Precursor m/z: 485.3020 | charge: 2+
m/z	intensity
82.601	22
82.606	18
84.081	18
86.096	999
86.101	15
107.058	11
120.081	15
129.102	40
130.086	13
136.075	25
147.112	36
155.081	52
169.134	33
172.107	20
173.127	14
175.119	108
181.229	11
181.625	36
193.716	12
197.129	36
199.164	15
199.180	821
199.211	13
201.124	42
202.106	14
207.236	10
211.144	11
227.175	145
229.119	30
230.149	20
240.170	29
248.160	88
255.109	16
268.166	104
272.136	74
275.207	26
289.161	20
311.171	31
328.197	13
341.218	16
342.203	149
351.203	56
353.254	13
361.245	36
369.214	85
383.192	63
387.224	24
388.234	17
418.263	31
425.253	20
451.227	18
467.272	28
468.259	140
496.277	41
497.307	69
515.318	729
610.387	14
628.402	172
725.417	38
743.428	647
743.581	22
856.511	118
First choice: LIDLPGLTK, confident
Mods: none
Chemical formula: C45H80N10O13
Theoretical neutral mass: 968.5906 Da
Matched intensity: 82%
Bond coverage: 8 of 8
Order not fixed by the main ion series: none
Ion assignments:
mz,ion
147.112,y1
248.160,y2
361.245,y3
418.263,y4
515.318,y5
628.402,y6
743.428,y7
856.511,y8
227.175,b2
342.203,b3
129.102,y1-H2O
130.086,y1-NH3
230.149,y2-H2O
201.124,y4-NH3(2+)
497.307,y5-H2O
610.387,y6-H2O
725.417,y7-H2O
199.180,a2
155.081,internal-PG
211.144,internal-LP
229.119,internal-ID
268.166,internal-LPG
369.214,internal-PGLT
383.192,internal-DLPG
84.081,imm(K-NH3)
86.096,imm(L/I)

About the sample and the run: The origin of the sample is Arabidopsis thaliana. Experimental condition: genotype: DCS2 overexpression (YFP tag); treatment: immunoprecipitation bait DCS2 (YFP tag). For digestion, trypsin was used. The instrument in this experiment was Orbitrap Fusion; ions were fragmented by HCD.